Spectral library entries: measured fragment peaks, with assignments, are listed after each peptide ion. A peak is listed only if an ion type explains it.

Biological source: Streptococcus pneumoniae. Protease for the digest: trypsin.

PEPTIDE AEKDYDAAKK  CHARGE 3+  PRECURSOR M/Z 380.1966
129.102 100 y1-18
130.086 19 y1-17
136.076 19 immonium Y
173.092 31 a2
200.140 15 int. AK
201.087 8 b2
209.145 13 y4^2
251.103 7 int. DY-28
257.198 5 y2-18
275.208 18 y2
279.098 6 int. DY
346.246 15 y3
350.134 4 int. YDA
355.162 10 int. EKD-18
373.173 4 int. EKD
394.126 6 int. DYD
405.704 5 y7^2
417.282 25 y4
444.209 10 b4
461.241 5 y8-17^2
469.751 7 y8^2
522.220 9 int. KDYD
525.268 8 y9-18^2
532.310 14 y5
607.274 5 b5
695.374 9 y6
722.300 8 b6
810.401 28 y7
Confidence: firm, 99%

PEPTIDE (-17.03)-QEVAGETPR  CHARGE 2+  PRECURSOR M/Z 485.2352
143.118 10 int. VA-28
171.113 7 int. VA
175.119 6 y1
272.172 16 y2
312.156 21 a3
340.150 33 b3
373.220 25 y3
383.192 6 a4
411.191 6 b4
502.263 13 y4
559.283 100 y5
630.320 65 y6
729.391 7 y7
Confidence: firm, 99%

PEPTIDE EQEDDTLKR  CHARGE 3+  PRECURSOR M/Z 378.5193
175.119 80 y1
240.098 19 b2-18
241.082 33 b2-17
259.177 87 y4^2
303.214 100 y2
316.690 36 y5^2
374.205 32 y6^2
416.298 71 y3
429.719 70 y7-18^2
494.241 33 y8-17^2
517.345 75 y4
632.372 56 y5
747.400 28 y6
Confidence: firm, 99%